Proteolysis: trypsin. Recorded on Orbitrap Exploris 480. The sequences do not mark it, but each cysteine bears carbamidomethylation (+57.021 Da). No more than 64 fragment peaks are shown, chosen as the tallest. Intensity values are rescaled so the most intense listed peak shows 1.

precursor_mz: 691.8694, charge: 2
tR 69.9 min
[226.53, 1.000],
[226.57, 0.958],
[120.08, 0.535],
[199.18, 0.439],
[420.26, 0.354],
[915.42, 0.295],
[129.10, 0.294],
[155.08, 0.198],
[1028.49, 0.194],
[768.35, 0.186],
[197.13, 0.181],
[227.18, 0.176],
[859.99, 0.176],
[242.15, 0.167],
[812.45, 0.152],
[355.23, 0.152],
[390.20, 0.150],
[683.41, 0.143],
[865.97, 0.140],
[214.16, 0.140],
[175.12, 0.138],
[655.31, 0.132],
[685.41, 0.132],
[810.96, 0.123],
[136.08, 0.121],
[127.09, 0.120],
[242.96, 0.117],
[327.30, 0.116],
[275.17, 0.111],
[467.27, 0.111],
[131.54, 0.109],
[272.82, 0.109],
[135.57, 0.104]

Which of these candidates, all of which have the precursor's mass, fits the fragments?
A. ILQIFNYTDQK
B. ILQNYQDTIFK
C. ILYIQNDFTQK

A
Matched b and y fragment ions: 7 for A, 3 for B and 2 for C.

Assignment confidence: 99%
Ions assigned:
y2 +QK	275.17
y3 +D	390.20
y6 +NYT	768.35
y7 +F	915.42
y8 +I	1028.49
b2 +IL	227.18
b3 +Q	355.23
y1-H2O	129.10
a2	199.18
immonium F	120.08
immonium Y	136.08